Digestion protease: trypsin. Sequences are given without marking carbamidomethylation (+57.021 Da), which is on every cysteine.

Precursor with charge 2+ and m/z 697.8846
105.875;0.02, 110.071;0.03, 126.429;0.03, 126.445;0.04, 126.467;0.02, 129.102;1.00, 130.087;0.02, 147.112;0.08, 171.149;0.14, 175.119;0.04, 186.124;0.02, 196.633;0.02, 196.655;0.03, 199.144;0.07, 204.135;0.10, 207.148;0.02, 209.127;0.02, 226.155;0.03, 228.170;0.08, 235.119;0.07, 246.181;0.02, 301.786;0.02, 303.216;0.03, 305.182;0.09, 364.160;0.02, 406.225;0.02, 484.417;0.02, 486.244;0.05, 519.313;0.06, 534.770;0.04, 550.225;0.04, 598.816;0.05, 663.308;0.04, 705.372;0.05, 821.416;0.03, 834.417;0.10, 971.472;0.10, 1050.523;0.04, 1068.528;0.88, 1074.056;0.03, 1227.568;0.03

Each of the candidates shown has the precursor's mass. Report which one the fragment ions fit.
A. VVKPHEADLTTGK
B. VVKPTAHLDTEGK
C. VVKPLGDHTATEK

Answer: A (VVKPHEADLTTGK). Per candidate, the matched b and y ions number 13 for A, 8 for B and 7 for C.

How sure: secure
Peak annotations:
ion	m/z
y1	147.11
y2	204.14
y3	305.18
y4	406.23
y5	519.31
y7	705.37
y8	834.42
y9	971.47
y9²⁺	486.24
y10	1068.53
y10²⁺	534.77
y11²⁺	598.82
b2	199.14
y1-H2O	129.10
y1-NH3	130.09
y2-H2O	186.12
y10-H2O	1050.52
a2	171.15
internal KP	226.16
internal VK	228.17
internal PH	235.12
internal PHE	364.16
internal PHEAD	550.23
internal PHEADL	663.31
immonium H	110.07